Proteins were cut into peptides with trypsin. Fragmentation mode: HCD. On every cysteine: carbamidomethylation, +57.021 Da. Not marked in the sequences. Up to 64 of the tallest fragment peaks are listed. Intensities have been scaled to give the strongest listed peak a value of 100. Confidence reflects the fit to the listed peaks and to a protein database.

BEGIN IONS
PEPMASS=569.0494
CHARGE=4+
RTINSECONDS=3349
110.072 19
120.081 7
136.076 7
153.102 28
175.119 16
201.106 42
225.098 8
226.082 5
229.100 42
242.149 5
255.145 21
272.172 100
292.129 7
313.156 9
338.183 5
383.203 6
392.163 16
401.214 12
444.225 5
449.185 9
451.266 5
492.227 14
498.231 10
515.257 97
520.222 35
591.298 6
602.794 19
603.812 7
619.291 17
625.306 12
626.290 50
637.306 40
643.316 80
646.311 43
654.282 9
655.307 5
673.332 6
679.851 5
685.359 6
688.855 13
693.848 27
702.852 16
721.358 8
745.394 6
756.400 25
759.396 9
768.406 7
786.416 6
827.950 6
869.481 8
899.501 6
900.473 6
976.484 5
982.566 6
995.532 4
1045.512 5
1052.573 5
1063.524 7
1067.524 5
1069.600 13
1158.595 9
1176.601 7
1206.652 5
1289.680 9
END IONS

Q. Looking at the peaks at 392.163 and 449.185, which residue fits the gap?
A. The peaks are 57.022 apart, matching glycine (G) with residue mass 57.021.

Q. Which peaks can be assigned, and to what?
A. 175.119 -> y1 +R, 272.172 -> y2 +P, 401.214 -> y3 +E, 515.257 -> y4 +N, 643.316 -> y5 +Q, 756.400 -> y6 +I, 869.481 -> y7 +I, 982.566 -> y8 +L, 1069.600 -> y9 +S, 1206.652 -> y10 +H, 827.950 -> y14(2+), 229.100 -> b2 +PM, 392.163 -> b3 +Y, 449.185 -> b4 +G, 520.222 -> b5 +A, 619.291 -> b6 +V, 1067.524 -> b10, 602.794 -> b11(2+) +H, 646.311 -> b12(2+) +S, 702.852 -> b13(2+) +L, 759.396 -> b14(2+) +I, 255.145 -> y2-NH3, 383.203 -> y3-H2O, 498.231 -> y4-NH3, 625.306 -> y5-H2O, 626.290 -> y5-NH3, 313.156 -> y5-H2O(2+), 1052.573 -> y9-NH3, 637.306 -> b12-H2O(2+), 693.848 -> b13-H2O(2+), 201.106 -> a2, 492.227 -> a5, 591.298 -> a6, 225.098 -> int. HS, 242.149 -> int. IQ, 292.129 -> int. YGA, 338.183 -> int. LHS, 451.266 -> int. LHSL, 110.072 -> Imm-H, 120.081 -> Imm-F, 136.076 -> Imm-Y

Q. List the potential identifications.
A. PMYGAVTSFLHSLIIQNEPR
Chance of being right: 0.99

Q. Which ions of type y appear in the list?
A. y1, y2, y3, y4, y5, y6, y7, y8, y9, y10 and y14.

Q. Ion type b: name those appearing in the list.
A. b2, b3, b4, b5, b6, b10, b11, b12, b13 and b14.

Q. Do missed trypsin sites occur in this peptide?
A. Missed sites: 0.

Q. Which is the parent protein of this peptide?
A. F-box only protein 4 (FBXO4, Q9UKT5), residues 159 to 178.